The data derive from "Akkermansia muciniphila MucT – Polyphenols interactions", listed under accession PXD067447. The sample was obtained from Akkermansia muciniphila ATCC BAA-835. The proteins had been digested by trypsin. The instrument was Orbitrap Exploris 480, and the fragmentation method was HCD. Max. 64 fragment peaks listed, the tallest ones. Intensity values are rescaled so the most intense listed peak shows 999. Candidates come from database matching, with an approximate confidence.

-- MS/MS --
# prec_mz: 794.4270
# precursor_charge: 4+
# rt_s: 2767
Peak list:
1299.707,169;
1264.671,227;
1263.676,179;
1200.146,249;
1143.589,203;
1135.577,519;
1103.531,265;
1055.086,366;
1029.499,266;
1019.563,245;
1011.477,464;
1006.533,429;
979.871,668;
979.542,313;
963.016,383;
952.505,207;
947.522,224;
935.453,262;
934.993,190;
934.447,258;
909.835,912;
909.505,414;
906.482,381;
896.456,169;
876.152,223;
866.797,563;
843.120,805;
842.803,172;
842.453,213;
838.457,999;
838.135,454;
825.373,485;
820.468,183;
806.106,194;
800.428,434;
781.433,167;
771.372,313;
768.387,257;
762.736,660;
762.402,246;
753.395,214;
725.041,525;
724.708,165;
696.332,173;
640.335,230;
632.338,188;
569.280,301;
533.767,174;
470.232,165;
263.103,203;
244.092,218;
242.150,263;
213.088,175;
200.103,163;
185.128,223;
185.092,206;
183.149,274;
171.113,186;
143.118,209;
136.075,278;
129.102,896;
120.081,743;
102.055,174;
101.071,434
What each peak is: y14++ = 842.45; y15++ = 906.48; y16++ = 963.02; y17++ = 1019.56; y18++ = 1055.09; b4+ = 470.23; b6+ = 696.33; b7+ = 825.37; b9++ = 533.77; b10++ = 569.28; y1-H2O+ = 129.10; imm. Q = 101.07; imm. E = 102.06; imm. F = 120.08
Best hit: REPSPEELQALLQELEFRSMQAKLFGK
ID confidence: high, 90%
Mods: none | Formula: C141H228N38O43S | Share of listed intensity explained: 24% | Measured neutral mass: 3173.679 Da
Probable co-eluting peptide: ETADKLQQDPLTLPVRDQLQDLLAKEGEFNASLLR (5+), giving y7+ = 820.47; y9+ = 1006.53; y10+ = 1135.58; y11+ = 1263.68